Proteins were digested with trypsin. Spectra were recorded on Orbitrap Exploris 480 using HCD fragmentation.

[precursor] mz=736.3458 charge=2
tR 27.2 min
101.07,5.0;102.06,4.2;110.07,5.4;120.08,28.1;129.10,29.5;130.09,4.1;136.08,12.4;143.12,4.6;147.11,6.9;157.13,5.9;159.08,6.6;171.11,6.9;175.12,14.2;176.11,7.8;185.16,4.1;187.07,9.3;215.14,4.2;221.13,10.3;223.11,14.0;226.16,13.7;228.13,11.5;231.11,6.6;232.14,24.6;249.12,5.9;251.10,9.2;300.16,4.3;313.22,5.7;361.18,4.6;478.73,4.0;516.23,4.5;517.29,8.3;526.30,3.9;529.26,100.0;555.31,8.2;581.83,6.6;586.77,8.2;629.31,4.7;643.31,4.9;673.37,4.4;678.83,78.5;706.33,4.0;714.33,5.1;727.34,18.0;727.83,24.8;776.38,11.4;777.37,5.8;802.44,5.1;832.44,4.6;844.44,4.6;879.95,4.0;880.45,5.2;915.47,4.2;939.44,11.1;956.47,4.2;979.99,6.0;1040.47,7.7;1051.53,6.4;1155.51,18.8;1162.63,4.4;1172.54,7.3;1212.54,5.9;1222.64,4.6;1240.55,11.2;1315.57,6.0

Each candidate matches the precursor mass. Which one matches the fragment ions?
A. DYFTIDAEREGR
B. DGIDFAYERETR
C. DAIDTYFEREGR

Candidate C, DAIDTYFEREGR.

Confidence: 99%
Peak identities: 102.06: imm. E, 120.08: imm. F, 136.08: imm. Y, 159.08: a2, 175.12: y1, 187.07: b2, 232.14: y2, 300.16: b3, 361.18: y3, 478.73: y7 2+, 516.23: b5, 517.29: y4, 529.26: y8 2+, 586.77: y9 2+, 629.31: y5-NH3, 643.31: y10 2+, 678.83: y11 2+, 727.34: precursor-H2O 2+, 727.83: precursor-NH3 2+, 939.44: y7-NH3, 956.47: y7, 1040.47: y8-NH3, 1155.51: y9-NH3, 1172.54: y9, 1240.55: b10